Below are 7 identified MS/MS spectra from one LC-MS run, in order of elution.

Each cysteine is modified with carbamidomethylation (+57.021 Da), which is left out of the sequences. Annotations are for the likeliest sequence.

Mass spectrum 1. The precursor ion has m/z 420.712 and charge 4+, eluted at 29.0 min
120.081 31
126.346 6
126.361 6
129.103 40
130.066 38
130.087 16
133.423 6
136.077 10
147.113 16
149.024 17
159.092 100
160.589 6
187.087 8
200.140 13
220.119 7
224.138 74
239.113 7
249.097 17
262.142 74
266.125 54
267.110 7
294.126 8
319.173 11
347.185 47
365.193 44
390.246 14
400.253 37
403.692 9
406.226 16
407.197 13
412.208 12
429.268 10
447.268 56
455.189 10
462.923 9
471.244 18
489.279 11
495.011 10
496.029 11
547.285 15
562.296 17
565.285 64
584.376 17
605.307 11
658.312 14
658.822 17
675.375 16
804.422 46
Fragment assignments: y1 at 147.113, y3 at 390.246, y4 at 447.268, y4++ at 224.138, y5 at 562.296, y6 at 675.375, y7 at 804.422, y8++ at 471.244, y10++ at 565.285, b2 at 266.125, b3 at 365.193, y1-H2O at 129.103, y1-NH3 at 130.087, b2-NH3 at 249.097, b3-H2O at 347.185, int(TH) at 239.113, int(HE) at 267.110, int(STHE) at 455.189, imm W at 159.092
Interpretation: HQVWSTHELDGSRK
How sure: 0.99
Theoretical neutral mass: 1678.8176 Da
Bonds covered: 10 of 13
Residues the ladder does not order: H1-Q2, S5-T6, S12-R13

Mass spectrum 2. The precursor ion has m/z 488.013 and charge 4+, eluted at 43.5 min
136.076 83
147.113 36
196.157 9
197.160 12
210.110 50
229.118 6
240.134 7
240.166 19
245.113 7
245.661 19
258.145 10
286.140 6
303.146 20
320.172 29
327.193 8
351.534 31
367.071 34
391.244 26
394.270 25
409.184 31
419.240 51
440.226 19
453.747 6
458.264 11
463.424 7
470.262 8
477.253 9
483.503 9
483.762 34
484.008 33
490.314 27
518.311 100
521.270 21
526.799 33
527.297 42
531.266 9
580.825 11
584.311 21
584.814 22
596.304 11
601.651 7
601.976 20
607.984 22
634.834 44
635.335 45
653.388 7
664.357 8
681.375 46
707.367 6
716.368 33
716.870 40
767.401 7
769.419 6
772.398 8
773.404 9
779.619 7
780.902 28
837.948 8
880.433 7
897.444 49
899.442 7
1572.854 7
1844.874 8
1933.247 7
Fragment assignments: y1 at 147.113, y7++ at 458.264, y8++ at 526.799, y8+++ at 351.534, y9++ at 584.311, y10++ at 634.834, b2 at 320.172, b3 at 419.240, b4 at 518.311, b5 at 681.375, b7 at 897.444, b10+++ at 440.226, b12++ at 780.902, b14+++ at 601.651, y2-H2O at 258.145, b2-NH3 at 303.146, b11-H2O++ at 707.367, a3 at 391.244, a4 at 490.314, precursor-H2O++++ at 483.503, precursor-NH3++++ at 483.762, int(QRLE) at 527.297, imm Y at 136.076, y9++ isotope at 584.814, y10++ isotope at 635.335
Interpretation: YRVVYTDHQRLELEK
How sure: 0.99
Theoretical neutral mass: 1948.0167 Da
Bonds covered: 10 of 14
Residues the ladder does not order: Y1-R2, Q9-R10, L11-E12, L13-E14

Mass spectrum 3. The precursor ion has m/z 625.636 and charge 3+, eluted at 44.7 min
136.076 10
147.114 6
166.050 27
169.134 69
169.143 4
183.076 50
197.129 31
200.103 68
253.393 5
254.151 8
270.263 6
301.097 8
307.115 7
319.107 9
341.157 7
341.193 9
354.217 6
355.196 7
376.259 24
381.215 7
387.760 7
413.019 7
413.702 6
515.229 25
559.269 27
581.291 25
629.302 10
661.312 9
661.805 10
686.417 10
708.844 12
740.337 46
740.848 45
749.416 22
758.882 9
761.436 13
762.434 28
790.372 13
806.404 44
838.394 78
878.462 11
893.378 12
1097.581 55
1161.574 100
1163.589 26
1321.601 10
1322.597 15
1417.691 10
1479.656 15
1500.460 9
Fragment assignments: y1 at 147.114, y5 at 749.416, y6 at 878.462, y9 at 1161.574, y9++ at 581.291, y10 at 1321.601, y10++ at 661.312, y12 at 1479.656, y12++ at 740.337, y14++ at 838.394, y14+++ at 559.269, b2 at 200.103, y9-CH4SO at 1097.581, y14-CH4SO++ at 806.404, b2-NH3 at 183.076, int(PV-CO) at 169.134, int(PV) at 197.129, int(PVG) at 254.151, int(GTC-H2O) at 301.097, int(GTC) at 319.107, int(PVGT) at 355.196, int(PVGTC) at 515.229, y10 isotope at 1322.597
Interpretation: AQPVGTCPGEEWM(+15.99)IRK
How sure: 0.90
Theoretical neutral mass: 1873.8815 Da
Bonds covered: 7 of 15
Residues the ladder does not order: A1-Q2, P3-V4, G5-T6, P8-E10, W12-R15

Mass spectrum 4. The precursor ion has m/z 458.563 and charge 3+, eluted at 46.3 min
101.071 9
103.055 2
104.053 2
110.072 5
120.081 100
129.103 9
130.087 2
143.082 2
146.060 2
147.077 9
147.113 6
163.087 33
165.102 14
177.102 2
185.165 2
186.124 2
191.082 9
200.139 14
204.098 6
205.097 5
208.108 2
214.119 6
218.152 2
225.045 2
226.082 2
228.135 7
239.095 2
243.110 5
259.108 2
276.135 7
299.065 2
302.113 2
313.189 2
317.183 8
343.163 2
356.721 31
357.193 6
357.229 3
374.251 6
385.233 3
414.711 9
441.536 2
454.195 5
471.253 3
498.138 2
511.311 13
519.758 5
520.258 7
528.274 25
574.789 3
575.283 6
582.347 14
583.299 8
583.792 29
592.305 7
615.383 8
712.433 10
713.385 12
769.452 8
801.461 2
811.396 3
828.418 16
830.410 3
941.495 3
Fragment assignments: y1 at 147.113, y2 at 218.152, y3 at 374.251, y4 at 511.311, y5 at 582.347, y6 at 713.385, y6++ at 357.193, y7 at 828.418, y7++ at 414.711, y8 at 941.495, y8++ at 471.253, y9++ at 528.274, y10++ at 592.305, b1 at 191.082, y1-H2O at 129.103, y1-NH3 at 130.087, y2-H2O at 200.139, y3-NH3 at 357.229, y7-NH3 at 811.396, y9-NH3++ at 519.758, y10-H2O++ at 583.299, y10-NH3++ at 583.792, b2-NH3 at 302.113, a1 at 163.087, int(NL) at 228.135, int(QN) at 243.110, int(NLD) at 343.163, imm Q at 101.071, imm M at 104.053, imm H at 110.072, imm F at 120.081
Interpretation: (+43.01)-FQNLDMAHRAK
How sure: 0.99
Theoretical neutral mass: 1372.6670 Da
Bonds covered: 10 of 10
Residues the ladder does not order: none

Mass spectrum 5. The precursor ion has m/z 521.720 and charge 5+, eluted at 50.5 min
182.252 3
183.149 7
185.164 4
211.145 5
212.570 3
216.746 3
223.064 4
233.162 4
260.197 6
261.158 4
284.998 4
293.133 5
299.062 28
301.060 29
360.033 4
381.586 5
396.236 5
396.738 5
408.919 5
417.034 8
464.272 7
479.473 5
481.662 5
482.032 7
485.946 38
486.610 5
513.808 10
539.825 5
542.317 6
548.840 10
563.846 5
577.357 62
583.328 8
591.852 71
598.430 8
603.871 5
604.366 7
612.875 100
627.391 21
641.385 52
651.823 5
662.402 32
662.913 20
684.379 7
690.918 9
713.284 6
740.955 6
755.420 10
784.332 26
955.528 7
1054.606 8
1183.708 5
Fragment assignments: y2 at 260.197, y5 at 598.430, y10++ at 548.840, y11++ at 577.357, y12++ at 612.875, y12+++ at 408.919, y13++ at 662.402, b9++ at 464.272, b10++ at 513.808, b12++ at 591.852, b13++ at 641.385, b14++ at 690.918, y12-H2O++ at 603.871, y12-NH3++ at 604.366, b2-NH3 at 211.145
Interpretation: KVISSANRAVVGVVAGGGRIDKPILK
How sure: 0.90
Theoretical neutral mass: 2603.5599 Da
Bonds covered: 9 of 25
Residues the ladder does not order: K1-A9, V11-G12, G17-D21, K22-I24, L25-K26

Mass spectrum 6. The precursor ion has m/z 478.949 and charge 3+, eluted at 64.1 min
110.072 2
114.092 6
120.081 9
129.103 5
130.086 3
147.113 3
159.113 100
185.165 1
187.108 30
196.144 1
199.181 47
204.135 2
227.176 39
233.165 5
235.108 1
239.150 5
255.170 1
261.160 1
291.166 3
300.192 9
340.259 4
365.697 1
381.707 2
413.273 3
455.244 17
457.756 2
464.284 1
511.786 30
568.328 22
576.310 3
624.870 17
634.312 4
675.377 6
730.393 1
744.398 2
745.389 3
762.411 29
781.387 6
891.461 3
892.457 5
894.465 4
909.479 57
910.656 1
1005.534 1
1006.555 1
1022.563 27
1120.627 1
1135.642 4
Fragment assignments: y1 at 147.113, y2 at 204.135, y3 at 291.166, y5 at 576.310, y6 at 675.377, y7 at 762.411, y7++ at 381.707, y8 at 909.479, y8++ at 455.244, y9 at 1022.563, y9++ at 511.786, y10 at 1135.642, y10++ at 568.328, y11++ at 624.870, b2 at 187.108, b3 at 300.192, b4 at 413.273, y1-H2O at 129.103, y1-NH3 at 130.086, y7-H2O at 744.398, y7-NH3 at 745.389, y8-H2O at 891.461, y8-NH3 at 892.457, y9-NH3 at 1005.534, a2 at 159.113, int(IL-CO) at 199.181, int(IL) at 227.176, int(IF-CO) at 233.165, int(FS) at 235.108, int(IF) at 261.160, int(ILI) at 340.259, imm F at 120.081
Interpretation: SVILIFSVRESGK
How sure: 0.99
Theoretical neutral mass: 1433.8242 Da
Bonds covered: 10 of 12
Residues the ladder does not order: S1-V2, R9-E10

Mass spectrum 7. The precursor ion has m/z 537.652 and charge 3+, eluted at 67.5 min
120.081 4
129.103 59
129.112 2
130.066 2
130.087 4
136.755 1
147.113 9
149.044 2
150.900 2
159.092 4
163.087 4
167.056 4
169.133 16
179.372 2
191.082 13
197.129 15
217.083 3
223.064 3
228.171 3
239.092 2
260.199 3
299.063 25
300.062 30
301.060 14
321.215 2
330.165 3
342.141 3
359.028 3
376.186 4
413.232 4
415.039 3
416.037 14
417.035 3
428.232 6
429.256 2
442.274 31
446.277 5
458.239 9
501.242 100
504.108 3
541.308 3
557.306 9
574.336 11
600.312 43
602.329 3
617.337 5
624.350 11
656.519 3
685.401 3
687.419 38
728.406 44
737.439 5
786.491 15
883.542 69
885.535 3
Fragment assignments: y1 at 147.113, y2 at 260.199, y3 at 446.277, y4 at 574.336, y5 at 687.419, y6 at 786.491, y7 at 883.542, y7++ at 442.274, b4 at 501.242, b5 at 600.312, b6 at 728.406, b7++ at 413.232, y1-H2O at 129.103, y1-NH3 at 130.087, y4-NH3 at 557.306, int(PV-CO) at 169.133, int(PV) at 197.129, int(VK) at 228.171, int(IQW) at 428.232, int(RSDV) at 458.239, int(PVIQW) at 624.350, int(PVIQWL) at 737.439, imm W at 159.092
Interpretation: (+43.01)-VRSDVKPVIQWLK
How sure: 0.99
Theoretical neutral mass: 1609.9304 Da
Bonds covered: 9 of 12
Residues the ladder does not order: V1-D4

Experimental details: The specimen is from Homo sapiens. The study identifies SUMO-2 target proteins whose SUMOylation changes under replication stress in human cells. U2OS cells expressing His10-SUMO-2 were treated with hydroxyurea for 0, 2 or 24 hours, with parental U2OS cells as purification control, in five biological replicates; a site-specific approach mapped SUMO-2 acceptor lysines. Protease: trypsin. Tandem mass spectra were obtained by HCD.